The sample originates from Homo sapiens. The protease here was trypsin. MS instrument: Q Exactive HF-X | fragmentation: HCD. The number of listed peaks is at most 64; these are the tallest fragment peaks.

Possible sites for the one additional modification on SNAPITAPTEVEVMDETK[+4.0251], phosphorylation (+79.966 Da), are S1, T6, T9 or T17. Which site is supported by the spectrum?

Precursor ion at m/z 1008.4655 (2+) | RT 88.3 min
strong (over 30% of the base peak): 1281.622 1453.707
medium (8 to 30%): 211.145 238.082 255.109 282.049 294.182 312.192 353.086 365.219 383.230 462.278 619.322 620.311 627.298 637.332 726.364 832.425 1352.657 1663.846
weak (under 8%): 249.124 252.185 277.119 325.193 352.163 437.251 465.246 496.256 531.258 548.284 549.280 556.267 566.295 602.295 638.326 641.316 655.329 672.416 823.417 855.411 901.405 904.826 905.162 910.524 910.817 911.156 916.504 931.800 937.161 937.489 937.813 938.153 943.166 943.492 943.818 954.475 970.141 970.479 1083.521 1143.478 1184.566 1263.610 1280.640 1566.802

S1 carries the modification: S[+79.9663]NAPITAPTEVEVMDETK[+4.0251]. Checked against b3 at 353.086, y13 at 1453.707 and y15 at 1663.846: S1 fits, no fit for T6. The ion evidence from y11 at 1281.622, y12 at 1352.657 and y13 at 1453.707 matches a modified S1 and not a modification on T9. The ions y11 at 1281.622, y12 at 1352.657 and y13 at 1453.707 fit S1 and not T17.

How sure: confident
Ions assigned:
211.145 PI internal
252.185 y2
255.109 b3-H3PO4
282.049 b2
294.182 PIT-H2O internal
312.192 PIT internal
352.163 b4-H3PO4
353.086 b3
383.230 APIT internal
465.246 b5-H3PO4
496.256 y4
556.267 PTEVE internal
566.295 b6-H3PO4
627.298 y5
637.332 b7-H3PO4
641.316 y11(2+)
655.329 PTEVEV internal
726.364 y6
823.417 y15-H2O(2+)
832.425 y15(2+)
855.411 y7
954.475 y8
1083.521 y9
1184.566 y10
1263.610 y11-H2O
1281.622 y11
1352.657 y12
1453.707 y13
1566.802 y14
1663.846 y15